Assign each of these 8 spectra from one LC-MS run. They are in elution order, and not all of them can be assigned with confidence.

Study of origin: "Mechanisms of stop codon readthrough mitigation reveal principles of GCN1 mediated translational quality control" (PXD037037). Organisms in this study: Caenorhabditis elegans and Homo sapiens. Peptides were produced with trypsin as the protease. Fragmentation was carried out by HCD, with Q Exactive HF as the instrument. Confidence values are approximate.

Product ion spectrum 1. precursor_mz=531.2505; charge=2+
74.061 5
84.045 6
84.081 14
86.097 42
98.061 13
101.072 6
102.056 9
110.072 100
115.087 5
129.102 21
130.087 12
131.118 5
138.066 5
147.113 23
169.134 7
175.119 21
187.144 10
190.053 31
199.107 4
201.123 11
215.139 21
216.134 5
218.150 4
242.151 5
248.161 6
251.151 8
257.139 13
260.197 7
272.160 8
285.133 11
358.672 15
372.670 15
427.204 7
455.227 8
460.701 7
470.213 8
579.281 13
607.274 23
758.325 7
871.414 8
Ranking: {"HFNAHHLDA": "tentative, 50%"}
Identified fragments: y4 = 455.227 | b2 = 285.133 | b4 = 470.213 | b5 = 607.274 | b6++ = 372.670 | a2 = 257.139 | a5 = 579.281 | internal-HL = 251.151 | Imm-L/I = 86.097 | Imm-H = 110.072

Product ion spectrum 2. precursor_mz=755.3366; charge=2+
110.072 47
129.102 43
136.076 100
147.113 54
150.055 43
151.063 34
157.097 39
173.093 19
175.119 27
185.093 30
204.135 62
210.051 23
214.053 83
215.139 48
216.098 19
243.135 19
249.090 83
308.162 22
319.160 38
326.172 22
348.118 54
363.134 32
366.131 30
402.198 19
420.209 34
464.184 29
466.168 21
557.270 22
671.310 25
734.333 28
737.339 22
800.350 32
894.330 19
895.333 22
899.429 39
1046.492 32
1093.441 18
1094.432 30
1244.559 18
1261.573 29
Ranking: {"TM[Oxidation]NTFVENHTN[Deamidated]GK": "firm, 99%"}
Identified fragments: y1 = 147.113 | y2 = 204.135 | y3 = 319.160 | y4 = 420.209 | y5 = 557.270 | y6 = 671.310 | y7 = 800.350 | y8 = 899.429 | y9 = 1046.492 | y11 = 1261.573 | b2 = 249.090 | b3 = 363.134 | b4 = 464.184 | y1-H2O = 129.102 | y4-H2O = 402.198 | y11-NH3 = 1244.559 | b2-CH4SO = 185.093 | internal-NT = 216.098 | Imm-H = 110.072

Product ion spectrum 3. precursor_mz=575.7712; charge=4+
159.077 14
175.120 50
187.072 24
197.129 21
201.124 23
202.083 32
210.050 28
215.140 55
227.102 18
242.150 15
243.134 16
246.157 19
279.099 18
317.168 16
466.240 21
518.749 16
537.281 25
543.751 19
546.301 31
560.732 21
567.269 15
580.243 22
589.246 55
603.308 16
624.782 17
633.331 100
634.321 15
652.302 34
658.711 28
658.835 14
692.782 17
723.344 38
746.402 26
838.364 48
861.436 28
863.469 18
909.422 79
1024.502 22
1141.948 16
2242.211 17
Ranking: {"GIHGEHSESEGGVYDISNK[Carboxymethyl]AR": "tentative, 40%"}
Identified fragments: y1 = 175.120 | y2 = 246.157 | y4 = 546.301 | y5 = 633.331 | y5++ = 317.168 | y6 = 746.402 | y7 = 861.436 | y8 = 1024.502 | b11++ = 560.732 | b12++ = 589.246 | b12-H2O++ = 580.243

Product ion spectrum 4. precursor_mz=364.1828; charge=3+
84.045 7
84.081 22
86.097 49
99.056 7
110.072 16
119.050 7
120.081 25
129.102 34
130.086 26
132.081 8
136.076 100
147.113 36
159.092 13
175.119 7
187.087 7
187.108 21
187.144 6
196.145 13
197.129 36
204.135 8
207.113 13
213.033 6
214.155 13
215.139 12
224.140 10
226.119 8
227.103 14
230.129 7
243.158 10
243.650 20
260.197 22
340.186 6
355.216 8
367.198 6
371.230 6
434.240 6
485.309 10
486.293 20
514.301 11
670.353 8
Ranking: {"YAWGHDTLK": "fair, 65%", "DEDSAEALLK": "speculative, 5%"}
Identified fragments for the first candidate: y1 = 147.113 | y2 = 260.197 | y6 = 670.353 | y1-H2O = 129.102 | y1-NH3 = 130.086 | y4-NH3++ = 230.129 | a2 = 207.113 | internal-TL-CO = 187.144 | internal-TL-H2O = 197.129 | internal-TL = 215.139 | Imm-K-NH3 = 84.081 | Imm-L/I = 86.097 | Imm-H = 110.072 | Imm-Y = 136.076 | Imm-W = 159.092

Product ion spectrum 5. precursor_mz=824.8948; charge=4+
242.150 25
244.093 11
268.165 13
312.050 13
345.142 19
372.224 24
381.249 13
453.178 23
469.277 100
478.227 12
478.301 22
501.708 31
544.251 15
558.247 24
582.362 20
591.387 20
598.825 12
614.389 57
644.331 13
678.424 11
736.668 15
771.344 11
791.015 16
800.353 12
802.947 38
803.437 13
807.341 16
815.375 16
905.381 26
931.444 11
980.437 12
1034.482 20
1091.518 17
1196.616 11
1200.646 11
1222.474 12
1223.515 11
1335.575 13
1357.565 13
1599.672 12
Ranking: {"NEHGNHSEPLLAEHNRNEEYVEDLPPAGK via the M+1 peak": "good, 90%"}
Identified fragments: y4 = 372.224 | y5 = 469.277 | y6 = 582.362 | y18++ = 1034.482 | b2 = 244.093 | b6++ = 345.142 | b8++ = 453.178 | b9++ = 501.708 | b10++ = 558.247 | b19+++ = 736.668 | b20+++ = 791.015

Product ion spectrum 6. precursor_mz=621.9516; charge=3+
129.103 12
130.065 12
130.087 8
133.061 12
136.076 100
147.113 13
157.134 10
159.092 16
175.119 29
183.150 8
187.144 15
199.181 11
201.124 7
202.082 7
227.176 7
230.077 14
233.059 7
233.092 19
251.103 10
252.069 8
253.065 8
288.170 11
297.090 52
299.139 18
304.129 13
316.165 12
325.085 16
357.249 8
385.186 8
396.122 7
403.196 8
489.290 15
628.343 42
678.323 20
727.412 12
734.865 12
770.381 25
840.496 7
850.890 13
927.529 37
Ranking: {"YC[Carbamidomethyl]ALDGGVFFEDGTRR via the M+1 peak": "tentative, 40%", "YC[Carbamidomethyl]AIDGGVFFEDGTRR via the M+1 peak": "tentative, 40%"}
Identified fragments for the first candidate: y1 = 175.119 | y4 = 489.290 | y12++ = 678.323 | y13++ = 734.865 | y14++ = 770.381 | internal-DGG = 230.077 | Imm-Y = 136.076

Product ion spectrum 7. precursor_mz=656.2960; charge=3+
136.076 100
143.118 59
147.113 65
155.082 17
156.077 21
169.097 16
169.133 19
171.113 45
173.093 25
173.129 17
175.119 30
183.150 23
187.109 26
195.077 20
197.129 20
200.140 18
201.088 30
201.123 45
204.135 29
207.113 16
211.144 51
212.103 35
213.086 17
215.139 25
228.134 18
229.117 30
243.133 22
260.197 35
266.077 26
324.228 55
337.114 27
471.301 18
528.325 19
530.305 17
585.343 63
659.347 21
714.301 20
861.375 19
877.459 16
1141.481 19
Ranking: {"NPNIEIM[Oxidation]NYFHDEEGK via the M+1 peak": "fair, 80%"}
Identified fragments: y1 = 147.113 | y2 = 204.135 | y6 = 714.301 | y7 = 861.375 | b2 = 212.103 | y2-NH3 = 187.109 | b2-NH3 = 195.077 | Imm-Y = 136.076

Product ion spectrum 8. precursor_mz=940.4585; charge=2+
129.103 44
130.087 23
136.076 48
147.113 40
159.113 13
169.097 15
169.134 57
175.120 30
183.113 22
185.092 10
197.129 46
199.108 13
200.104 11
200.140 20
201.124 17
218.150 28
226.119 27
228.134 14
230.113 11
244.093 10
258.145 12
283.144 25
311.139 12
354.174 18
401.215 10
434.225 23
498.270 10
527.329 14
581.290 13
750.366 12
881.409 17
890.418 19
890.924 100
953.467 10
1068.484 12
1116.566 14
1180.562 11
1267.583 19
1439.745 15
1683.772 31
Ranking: {"VPP[Oxidation]FGVAQDAETAFSEAK": "tentative, 50%"}
Identified fragments: y1 = 147.113 | y2 = 218.150 | y4 = 434.225 | y5 = 581.290 | y9 = 953.467 | y10 = 1068.484 | y12 = 1267.583 | y17++ = 890.924 | b2 = 197.129 | y1-H2O = 129.103 | y1-NH3 = 130.087 | y2-H2O = 200.140 | y2-NH3 = 201.124 | a2 = 169.134 | internal-AQ = 200.104 | internal-GVA = 228.134 | internal-QD = 244.093